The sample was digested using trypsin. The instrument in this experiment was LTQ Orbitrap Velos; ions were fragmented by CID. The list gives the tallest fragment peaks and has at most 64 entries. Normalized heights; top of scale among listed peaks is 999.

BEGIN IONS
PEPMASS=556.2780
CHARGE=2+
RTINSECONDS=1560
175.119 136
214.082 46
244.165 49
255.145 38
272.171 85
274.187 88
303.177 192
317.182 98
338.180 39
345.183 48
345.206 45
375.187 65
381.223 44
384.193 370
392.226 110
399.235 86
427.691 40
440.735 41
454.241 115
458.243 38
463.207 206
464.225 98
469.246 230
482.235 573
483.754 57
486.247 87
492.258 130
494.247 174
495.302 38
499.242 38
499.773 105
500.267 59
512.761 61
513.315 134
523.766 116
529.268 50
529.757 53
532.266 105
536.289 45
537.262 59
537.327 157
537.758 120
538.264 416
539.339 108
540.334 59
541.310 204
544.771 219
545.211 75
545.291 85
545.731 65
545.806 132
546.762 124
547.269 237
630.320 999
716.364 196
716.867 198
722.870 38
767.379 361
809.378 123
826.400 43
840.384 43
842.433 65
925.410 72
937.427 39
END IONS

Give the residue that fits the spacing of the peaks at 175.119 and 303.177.
Here the gap is 128.058, a match for glutamine (Q) with its residue mass of 128.059.

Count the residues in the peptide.
10 residues long.

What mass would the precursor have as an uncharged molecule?
Mass (neutral) 1110.541 Da, computed as (m/z − 1.00728) × 2.

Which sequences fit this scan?
  SSGIHPTQ(deam)QR (0.95)

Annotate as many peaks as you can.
{"175.119": "y1", "214.082": "b3-18", "303.177": "y2", "375.187": "y6-18^2", "384.193": "y6^2", "440.735": "y7^2", "454.241": "a5", "464.225": "b5-18", "469.246": "y8^2", "482.235": "b5", "512.761": "y9^2", "547.269": "prec-18^2", "630.320": "y5", "767.379": "y6", "809.378": "b8"}

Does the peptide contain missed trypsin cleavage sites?
There are none.

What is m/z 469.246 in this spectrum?
Ion: y8^2. m/z: 469.246. Corresponds to the last 8 residues (GIHPTQQR), charge 2+.

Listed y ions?
y1, y2, y5, y6, y7, y8 and y9.